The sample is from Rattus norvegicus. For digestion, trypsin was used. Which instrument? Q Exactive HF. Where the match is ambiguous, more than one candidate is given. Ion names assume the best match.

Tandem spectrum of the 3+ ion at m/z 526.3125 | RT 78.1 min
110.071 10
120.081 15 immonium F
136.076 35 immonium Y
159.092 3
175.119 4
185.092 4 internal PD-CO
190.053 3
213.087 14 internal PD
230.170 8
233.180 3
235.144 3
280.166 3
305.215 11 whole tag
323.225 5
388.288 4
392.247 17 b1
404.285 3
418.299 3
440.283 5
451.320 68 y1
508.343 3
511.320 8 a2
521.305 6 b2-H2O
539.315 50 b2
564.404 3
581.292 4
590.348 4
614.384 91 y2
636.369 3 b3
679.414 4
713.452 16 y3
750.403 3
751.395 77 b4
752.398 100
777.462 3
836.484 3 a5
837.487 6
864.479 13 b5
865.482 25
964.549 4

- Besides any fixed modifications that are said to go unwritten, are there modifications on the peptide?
  Yes. Modification list: a TMTpro tag on the N-terminus and a TMTpro tag on K8.

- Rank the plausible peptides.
  [TMTpro]-SFPDIVYK[TMTpro]
Reliability: 0.99

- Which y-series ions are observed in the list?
  y1, y2 and y3.

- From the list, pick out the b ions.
  b1, b2, b3, b4 and b5.